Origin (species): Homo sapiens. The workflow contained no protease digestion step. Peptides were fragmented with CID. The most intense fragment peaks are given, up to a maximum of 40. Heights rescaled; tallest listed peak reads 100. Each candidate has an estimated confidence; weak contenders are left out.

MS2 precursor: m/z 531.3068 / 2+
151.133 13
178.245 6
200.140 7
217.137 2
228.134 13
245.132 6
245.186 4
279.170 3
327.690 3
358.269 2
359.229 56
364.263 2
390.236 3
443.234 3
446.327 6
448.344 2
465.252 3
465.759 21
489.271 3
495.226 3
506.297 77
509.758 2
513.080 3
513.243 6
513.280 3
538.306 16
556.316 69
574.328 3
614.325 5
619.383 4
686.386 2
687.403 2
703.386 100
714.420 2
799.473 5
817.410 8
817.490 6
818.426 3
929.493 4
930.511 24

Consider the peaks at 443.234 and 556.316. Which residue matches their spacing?
The difference is 113.082, which corresponds to leucine or isoleucine (L/I), residue mass 113.084.

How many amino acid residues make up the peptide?
Residue count: 9.

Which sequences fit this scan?
IMPTIFNLI (confident, 99%)

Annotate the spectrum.
y2 +LI = 245.186 | y3 +N = 359.229 | y4 +F = 506.297 | y5 +I = 619.383 | y7 +PT = 817.490 | b2 +IM = 245.132 | b4 +PT = 443.234 | b5 +I = 556.316 | b6 +F = 703.386 | b8 +NL = 930.511 | y4-NH3 = 489.271 | y7-H2O = 799.473 | b5-H2O = 538.306 | a2 = 217.137 | int. NL-CO = 200.140 | int. NL = 228.134 | int. PTIFNL = 686.386

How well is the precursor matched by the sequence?
The theoretical m/z is 531.3068, which gives an error of 0.0 ppm.

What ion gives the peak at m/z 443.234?
m/z 443.234 corresponds to b4, i.e. the first 4 residues (IMPT), charge 1+.